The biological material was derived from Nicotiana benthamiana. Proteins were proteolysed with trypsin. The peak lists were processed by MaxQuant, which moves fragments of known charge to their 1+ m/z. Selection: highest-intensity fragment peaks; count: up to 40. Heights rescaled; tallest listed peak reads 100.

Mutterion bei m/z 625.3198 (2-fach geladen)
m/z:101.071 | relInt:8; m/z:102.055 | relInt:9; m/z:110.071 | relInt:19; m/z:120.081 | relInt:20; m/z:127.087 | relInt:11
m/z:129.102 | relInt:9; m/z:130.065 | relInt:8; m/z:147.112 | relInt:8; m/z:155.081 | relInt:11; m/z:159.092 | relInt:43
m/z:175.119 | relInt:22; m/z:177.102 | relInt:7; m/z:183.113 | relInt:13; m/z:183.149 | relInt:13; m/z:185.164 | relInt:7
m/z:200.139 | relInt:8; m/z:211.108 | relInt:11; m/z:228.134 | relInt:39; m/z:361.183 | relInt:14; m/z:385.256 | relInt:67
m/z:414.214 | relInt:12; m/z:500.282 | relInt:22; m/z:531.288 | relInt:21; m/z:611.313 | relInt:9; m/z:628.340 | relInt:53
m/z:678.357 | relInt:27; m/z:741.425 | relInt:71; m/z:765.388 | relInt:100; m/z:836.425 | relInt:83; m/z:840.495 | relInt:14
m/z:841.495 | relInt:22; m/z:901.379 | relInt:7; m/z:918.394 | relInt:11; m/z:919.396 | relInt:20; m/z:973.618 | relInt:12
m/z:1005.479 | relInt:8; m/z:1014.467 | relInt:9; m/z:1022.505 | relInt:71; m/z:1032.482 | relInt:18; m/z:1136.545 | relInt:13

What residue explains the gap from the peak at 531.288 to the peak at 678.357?
Gap of 147.069 observed, consistent with residue mass 147.068 for phenylalanine (F).

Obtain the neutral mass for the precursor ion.
1248.625 Da, found by subtracting 1.00728 from the m/z and multiplying the difference by 2.

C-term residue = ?
R, arginine.

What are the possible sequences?
LNWASFGIGER - 0.99

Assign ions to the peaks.
102.06 = imm. E, 120.08 = imm. F, 159.09 = imm. W, 175.12 = y1+, 200.14 = a2+, 211.11 = b2-NH3+, 228.13 = b2+, 361.18 = y3+, 414.21 = b3+, 531.29 = y5+, 678.36 = y6+, 765.39 = y7+, 836.43 = y8+, 1005.48 = y9-NH3+, 1022.51 = y9+, 1136.55 = y10+

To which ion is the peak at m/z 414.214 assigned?
m/z 414.214 corresponds to b3+, i.e. the first 3 residues (LNW), charge 1+.

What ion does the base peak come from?
At m/z 765.388 the ion is y7+, which denotes the last 7 residues (SFGIGER), charge 1+.

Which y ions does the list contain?
y1, y3, y5, y6, y7, y8, y9 and y10.

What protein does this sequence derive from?
Polyadenylate-binding protein RBP47B' (LOC104219585, A0A1U7W2U8, Nicotiana sylvestris), residues 92 to 102 (not unique: other genes encoding it, 1).